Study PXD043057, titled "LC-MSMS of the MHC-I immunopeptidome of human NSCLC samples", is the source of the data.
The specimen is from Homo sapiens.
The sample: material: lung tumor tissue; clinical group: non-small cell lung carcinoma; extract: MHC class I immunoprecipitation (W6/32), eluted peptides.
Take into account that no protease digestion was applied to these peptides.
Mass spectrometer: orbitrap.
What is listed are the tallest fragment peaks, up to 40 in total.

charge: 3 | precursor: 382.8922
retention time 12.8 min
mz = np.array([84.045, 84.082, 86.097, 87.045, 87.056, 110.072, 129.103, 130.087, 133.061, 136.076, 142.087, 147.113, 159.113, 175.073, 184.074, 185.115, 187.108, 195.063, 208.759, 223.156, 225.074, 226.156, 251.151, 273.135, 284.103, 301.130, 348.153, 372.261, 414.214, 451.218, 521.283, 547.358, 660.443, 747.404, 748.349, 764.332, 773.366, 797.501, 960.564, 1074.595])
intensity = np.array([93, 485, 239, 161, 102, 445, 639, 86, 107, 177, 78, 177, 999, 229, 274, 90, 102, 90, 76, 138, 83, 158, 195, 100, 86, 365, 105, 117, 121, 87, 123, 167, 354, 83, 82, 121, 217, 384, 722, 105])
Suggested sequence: SVYHISGKKK 99%
PTMs: none; Elemental formula: C52H87N15O14; Bonds covered: 5 of 9; Source protein: Structural maintenance of chromosomes protein 4 (SMC4, Q9NTJ3); Neutral mass: 1145.655 Da; Stretches of unproven order: S1-V2, S6-K9
Peak identities:
ion	m/z
imm. K-NH3	84.082
imm. L/I	86.097
imm. H	110.072
y_1-H2O	129.103
y_1-NH3	130.087
imm. Y	136.076
y_1	147.113
a_2	159.113
b_2	187.108
int. HI-CO	223.156
int. HI	251.151
int. YH-CO	273.135
int. YH	301.130
int. YHI	414.214
y_5	547.358
y_6	660.443
y_7	797.501
y_8	960.564